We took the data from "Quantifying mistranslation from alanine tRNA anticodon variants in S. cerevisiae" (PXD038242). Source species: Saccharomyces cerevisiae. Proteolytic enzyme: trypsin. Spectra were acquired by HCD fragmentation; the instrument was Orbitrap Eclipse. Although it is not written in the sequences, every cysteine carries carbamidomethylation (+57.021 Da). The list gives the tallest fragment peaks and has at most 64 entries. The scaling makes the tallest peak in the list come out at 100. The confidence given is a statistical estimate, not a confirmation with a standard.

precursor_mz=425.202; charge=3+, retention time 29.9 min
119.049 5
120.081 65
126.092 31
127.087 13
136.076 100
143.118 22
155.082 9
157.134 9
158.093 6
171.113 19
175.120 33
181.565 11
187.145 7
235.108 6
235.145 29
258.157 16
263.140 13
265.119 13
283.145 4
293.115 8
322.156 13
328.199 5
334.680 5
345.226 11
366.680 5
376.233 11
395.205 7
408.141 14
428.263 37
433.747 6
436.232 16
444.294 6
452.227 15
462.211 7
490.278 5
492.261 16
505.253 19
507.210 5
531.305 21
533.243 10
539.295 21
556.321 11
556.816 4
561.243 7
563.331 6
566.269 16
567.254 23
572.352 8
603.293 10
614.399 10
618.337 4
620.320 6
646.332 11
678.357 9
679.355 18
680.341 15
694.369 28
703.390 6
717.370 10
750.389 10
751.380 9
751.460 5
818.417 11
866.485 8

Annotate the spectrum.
[(136.076, "immonium Y"), (120.081, "immonium F"), (428.263, "y3-CH4SO"), (175.120, "y1"), (126.092, "immonium K(ac)-NH3"), (235.145, "a2"), (143.118, "immonium K(ac)"), (492.261, "y3"), (258.157, "y2-CH4SO"), (408.141, "internal YED"), (263.140, "b2"), (322.156, "y2"), (556.321, "y4-CH4SO"), (818.417, "y6-CH4SO"), (603.293, "y4-NH3"), (158.093, "y1-NH3"), (703.390, "y5-CH4SO"), (620.320, "y4"), (507.210, "b4")]

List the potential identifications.
VYEDFQK[+42.0106]M[+15.9949]R
ID confidence: very high

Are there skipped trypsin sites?
Zero missed sites.

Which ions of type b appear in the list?
b2 and b4.

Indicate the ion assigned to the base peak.
m/z 136.076 is immonium Y: the immonium ion of tyrosine.